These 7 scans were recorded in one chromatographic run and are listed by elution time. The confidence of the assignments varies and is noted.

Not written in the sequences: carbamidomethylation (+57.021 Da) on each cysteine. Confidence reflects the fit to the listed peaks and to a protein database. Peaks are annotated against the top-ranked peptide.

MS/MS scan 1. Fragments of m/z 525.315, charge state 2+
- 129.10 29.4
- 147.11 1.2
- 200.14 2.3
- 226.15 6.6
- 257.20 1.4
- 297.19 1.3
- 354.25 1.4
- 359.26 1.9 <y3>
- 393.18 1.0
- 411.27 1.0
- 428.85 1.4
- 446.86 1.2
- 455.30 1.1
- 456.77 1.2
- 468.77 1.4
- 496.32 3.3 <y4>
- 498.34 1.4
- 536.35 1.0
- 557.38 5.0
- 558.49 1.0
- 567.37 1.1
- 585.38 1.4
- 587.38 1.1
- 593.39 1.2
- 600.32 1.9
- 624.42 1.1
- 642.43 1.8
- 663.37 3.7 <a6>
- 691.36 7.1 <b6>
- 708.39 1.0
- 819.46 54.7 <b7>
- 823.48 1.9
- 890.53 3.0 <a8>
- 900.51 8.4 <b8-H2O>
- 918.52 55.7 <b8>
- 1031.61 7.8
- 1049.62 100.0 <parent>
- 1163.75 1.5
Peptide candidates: {"APRQTHKVI": "fairly confident"}
Mods: none | Backbone bonds with an ion: 4 of 8

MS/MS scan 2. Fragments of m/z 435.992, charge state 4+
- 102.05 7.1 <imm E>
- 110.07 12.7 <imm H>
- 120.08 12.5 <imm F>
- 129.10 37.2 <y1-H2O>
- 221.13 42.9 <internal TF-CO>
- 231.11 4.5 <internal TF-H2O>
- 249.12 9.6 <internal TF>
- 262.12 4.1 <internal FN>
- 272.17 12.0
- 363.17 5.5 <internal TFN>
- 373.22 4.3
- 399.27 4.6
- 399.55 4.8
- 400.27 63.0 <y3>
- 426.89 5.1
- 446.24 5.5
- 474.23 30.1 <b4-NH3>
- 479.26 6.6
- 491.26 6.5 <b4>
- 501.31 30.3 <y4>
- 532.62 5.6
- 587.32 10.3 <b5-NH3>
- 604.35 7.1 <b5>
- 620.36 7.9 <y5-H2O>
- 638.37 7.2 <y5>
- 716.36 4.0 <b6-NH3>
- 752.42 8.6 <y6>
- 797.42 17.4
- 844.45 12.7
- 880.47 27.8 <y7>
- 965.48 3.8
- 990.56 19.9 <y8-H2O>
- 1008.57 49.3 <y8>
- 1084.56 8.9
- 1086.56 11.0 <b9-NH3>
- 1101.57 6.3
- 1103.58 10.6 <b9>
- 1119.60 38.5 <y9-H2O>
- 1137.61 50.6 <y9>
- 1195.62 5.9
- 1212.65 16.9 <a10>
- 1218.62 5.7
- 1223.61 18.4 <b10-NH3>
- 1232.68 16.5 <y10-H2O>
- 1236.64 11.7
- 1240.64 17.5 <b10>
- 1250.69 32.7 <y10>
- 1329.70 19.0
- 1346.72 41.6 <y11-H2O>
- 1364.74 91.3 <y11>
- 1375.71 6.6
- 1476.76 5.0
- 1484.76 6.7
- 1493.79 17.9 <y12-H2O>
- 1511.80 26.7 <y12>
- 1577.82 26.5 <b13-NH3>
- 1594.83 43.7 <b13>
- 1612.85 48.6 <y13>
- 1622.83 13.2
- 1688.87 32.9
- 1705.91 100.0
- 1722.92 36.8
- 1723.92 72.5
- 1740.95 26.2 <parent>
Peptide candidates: {"KTFNLEKQNHTPRK": "confident"}
Mods: none | Backbone bonds with an ion: 12 of 13

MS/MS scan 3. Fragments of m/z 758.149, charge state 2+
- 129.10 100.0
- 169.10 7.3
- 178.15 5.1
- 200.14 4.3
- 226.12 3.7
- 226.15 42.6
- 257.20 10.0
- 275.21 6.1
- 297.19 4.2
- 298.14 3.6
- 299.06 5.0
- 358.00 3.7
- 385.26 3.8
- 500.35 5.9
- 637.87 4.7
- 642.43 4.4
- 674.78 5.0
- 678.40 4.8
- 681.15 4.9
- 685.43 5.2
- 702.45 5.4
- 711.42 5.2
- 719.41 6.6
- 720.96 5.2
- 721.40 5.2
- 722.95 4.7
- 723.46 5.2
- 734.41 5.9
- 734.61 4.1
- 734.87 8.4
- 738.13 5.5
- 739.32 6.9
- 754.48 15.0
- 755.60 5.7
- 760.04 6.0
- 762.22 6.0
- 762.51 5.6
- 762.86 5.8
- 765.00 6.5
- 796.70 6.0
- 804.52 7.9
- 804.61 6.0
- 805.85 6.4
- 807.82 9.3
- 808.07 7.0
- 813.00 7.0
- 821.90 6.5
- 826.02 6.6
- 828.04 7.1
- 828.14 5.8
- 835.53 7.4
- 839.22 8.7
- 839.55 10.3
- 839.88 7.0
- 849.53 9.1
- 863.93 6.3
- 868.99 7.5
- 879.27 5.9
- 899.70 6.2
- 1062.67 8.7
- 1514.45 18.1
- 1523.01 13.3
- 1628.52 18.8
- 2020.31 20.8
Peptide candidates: none found

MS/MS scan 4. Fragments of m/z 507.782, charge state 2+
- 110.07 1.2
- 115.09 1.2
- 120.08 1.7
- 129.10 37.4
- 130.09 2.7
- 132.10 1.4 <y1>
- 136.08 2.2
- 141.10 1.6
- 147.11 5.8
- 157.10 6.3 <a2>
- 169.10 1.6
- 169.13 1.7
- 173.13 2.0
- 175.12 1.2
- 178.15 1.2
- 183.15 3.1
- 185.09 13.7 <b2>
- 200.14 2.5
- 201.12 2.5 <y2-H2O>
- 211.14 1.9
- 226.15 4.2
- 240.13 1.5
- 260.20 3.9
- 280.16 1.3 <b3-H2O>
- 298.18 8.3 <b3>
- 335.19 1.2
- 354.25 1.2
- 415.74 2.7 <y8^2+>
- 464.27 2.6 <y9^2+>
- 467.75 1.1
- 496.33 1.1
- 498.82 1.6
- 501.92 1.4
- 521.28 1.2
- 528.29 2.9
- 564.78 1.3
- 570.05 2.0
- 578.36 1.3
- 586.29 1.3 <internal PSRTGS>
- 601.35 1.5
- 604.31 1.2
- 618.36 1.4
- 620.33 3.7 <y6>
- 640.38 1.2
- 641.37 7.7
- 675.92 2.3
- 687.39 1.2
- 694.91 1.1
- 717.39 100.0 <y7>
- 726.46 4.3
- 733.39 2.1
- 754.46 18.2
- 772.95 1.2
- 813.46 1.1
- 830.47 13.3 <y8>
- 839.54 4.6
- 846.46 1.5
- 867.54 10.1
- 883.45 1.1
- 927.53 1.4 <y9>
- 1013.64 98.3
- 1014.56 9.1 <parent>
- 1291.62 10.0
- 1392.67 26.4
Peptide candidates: {"SPLPSRTGSL": "fairly confident"}
Mods: none | Backbone bonds with an ion: 5 of 9

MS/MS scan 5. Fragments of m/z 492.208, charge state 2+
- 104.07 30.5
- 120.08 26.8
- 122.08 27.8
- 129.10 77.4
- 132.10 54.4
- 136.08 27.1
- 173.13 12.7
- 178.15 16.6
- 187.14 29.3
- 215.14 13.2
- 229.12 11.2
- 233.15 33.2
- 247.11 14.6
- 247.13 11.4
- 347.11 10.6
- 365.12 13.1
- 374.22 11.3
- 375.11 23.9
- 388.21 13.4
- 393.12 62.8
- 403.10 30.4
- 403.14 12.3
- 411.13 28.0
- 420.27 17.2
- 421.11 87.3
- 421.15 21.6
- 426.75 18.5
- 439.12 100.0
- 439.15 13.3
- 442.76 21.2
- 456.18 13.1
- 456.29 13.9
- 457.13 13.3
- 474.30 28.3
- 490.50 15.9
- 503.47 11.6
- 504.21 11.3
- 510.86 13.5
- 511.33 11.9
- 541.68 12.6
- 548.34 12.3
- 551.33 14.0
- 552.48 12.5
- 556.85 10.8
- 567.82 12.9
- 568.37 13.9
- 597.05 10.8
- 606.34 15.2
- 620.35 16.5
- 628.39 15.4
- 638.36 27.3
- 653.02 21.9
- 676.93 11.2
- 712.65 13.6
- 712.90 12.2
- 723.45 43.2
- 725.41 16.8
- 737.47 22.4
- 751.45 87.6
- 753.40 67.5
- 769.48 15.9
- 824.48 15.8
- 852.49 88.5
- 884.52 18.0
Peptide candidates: not identified

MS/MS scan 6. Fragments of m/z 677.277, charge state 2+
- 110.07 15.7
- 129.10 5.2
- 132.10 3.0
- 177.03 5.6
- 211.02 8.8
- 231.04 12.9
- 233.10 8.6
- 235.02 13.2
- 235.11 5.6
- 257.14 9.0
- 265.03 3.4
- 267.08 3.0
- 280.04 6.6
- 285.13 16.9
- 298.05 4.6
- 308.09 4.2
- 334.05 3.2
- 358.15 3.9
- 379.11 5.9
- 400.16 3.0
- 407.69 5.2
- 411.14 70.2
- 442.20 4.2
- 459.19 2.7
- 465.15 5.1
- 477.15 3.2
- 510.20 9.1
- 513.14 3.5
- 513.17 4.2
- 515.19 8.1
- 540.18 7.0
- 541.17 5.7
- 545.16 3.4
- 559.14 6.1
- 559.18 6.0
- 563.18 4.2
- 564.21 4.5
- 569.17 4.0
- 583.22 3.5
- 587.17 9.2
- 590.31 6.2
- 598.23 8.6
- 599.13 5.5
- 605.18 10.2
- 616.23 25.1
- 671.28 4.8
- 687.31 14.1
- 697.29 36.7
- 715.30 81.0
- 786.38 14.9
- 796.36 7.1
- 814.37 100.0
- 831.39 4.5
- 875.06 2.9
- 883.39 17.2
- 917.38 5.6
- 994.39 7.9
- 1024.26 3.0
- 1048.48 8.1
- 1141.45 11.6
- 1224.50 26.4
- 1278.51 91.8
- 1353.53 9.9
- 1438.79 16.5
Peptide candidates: no reliable match

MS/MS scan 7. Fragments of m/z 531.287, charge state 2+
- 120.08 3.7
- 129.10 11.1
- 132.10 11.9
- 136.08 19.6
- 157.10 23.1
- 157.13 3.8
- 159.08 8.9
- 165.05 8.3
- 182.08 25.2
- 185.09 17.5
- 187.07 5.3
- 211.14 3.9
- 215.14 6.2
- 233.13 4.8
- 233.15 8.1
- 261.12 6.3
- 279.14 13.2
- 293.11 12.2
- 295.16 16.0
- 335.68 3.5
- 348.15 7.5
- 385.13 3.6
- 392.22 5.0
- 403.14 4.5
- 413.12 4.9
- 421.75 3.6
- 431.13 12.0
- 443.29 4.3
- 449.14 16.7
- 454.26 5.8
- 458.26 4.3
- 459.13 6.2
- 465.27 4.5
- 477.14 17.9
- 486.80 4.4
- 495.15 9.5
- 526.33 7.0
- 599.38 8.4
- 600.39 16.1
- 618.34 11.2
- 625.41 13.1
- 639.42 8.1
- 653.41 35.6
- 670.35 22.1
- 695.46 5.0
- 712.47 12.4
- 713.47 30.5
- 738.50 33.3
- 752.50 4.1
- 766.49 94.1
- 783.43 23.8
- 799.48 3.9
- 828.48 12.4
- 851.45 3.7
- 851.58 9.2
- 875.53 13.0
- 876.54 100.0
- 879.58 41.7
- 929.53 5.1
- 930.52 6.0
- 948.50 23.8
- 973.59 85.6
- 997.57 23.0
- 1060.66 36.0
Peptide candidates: no reliable match

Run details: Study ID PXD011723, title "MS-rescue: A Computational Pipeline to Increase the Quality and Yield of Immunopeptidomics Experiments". Material from Homo sapiens was analysed. Sample conditions: strain: Jurkat; material: cells; health: T-cell acute lymphoblastic leukemia; treatment: lysis with Triton X-100; dose: 0.113% (w/v); detergent concentration: high relative to critical micelle concentration; extract: HLA class I immunoprecipitation (W6/32); fraction: pooled odd fractions. The peptides went into the measurement without being digested by a protease. Instrument: Orbitrap Fusion Lumos.